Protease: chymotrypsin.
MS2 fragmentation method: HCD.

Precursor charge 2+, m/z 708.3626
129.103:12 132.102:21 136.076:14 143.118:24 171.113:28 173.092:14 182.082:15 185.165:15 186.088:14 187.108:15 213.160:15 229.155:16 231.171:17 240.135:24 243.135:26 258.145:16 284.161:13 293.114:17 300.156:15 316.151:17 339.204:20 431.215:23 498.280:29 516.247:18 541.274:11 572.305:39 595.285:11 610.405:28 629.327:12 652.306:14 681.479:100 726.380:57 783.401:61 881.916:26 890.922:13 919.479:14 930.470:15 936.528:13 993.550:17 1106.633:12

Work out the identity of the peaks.
m/z 132.102: y1 +L
m/z 572.305: y6
m/z 629.327: y7 +G
m/z 726.380: y8 +P
m/z 783.401: y9 +G
m/z 930.470: y10 +F
m/z 171.113: b2 +AV
m/z 258.145: b3 +S
m/z 243.135: y2-NH3
m/z 300.156: y3-NH3
m/z 240.135: b3-H2O
m/z 339.204: b4-H2O
m/z 143.118: a2
m/z 186.088: int. GQ
m/z 187.108: int. VS
m/z 316.151: int. SVE

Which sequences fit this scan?
AVSVEFGPGPGTGQL (99%)

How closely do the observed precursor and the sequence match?
The computed m/z is 708.3619; the error is therefore +1.0 ppm.

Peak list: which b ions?
b2 and b3.

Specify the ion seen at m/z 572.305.
Assignment for m/z 572.305: y6, i.e. the last 6 residues (PGTGQL), charge 1+.

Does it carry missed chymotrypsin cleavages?
1, after F6.